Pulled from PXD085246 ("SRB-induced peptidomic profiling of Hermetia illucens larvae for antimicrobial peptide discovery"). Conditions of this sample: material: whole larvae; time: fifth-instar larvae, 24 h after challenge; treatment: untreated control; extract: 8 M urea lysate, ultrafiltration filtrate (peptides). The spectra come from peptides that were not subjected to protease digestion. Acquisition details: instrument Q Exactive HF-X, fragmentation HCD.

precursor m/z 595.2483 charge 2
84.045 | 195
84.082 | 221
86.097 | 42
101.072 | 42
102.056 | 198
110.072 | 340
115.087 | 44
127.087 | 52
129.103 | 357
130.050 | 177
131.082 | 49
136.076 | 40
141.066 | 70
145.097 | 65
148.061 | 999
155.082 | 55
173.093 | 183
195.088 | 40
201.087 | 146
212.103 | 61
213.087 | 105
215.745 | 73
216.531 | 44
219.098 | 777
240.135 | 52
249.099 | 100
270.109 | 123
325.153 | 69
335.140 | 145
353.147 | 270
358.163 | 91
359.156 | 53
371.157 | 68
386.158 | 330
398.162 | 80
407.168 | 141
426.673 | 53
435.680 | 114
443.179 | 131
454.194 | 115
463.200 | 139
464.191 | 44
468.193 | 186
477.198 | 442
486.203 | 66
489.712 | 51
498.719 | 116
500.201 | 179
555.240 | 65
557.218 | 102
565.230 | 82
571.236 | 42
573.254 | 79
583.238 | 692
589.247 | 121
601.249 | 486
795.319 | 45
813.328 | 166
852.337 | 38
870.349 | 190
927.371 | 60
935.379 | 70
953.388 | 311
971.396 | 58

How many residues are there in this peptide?
Residue count: 12.

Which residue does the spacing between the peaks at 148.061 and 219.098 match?
The match is alanine (A): gap 71.037, residue mass 71.037.

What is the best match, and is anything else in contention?
(pyro)-QHHGGTPDGTAE
Confidence: very high, 99%

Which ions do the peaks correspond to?
148.061 [y1+]; 219.098 [y2+]; 589.247 [y6+]; 249.099 [b2+]; 386.158 [b3+]; 443.179 [b4+]; 500.201 [b5+]; 601.249 [b6+]; 813.328 [b8+]; 407.168 [b8++]; 870.349 [b9+]; 435.680 [b9++]; 971.396 [b10+]; 486.203 [b10++]; 130.050 [y1-H2O+]; 201.087 [y2-H2O+]; 359.156 [y4-H2O+]; 571.236 [y6-H2O+]; 583.238 [b6-H2O+]; 795.319 [b8-H2O+]; 398.162 [b8-H2O++]; 852.337 [b9-H2O+]; 426.673 [b9-H2O++]; 953.388 [b10-H2O+]; 477.198 [b10-H2O++]; 84.045 [a1+]; 358.163 [a3+]; 573.254 [a6+]; 145.097 [int TA-CO]; 155.082 [int TA-H2O]; 173.093 [int TA]; 195.088 [int HG]; 213.087 [int PD]; 270.109 [int PDG]; 371.157 [int GTPD]; 101.072 [imm. Q]; 102.056 [imm. E]; 110.072 [imm. H]

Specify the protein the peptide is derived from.
Pupal cuticle protein Edg-78E (HERILL_LOCUS13155, A0A7R8V147), residues 17 to 28.

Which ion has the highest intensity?
The signal at m/z 148.061 corresponds to y1+, namely the last residue (E), charge 1+.

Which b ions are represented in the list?
b2, b3, b4, b5, b6, b8, b9 and b10.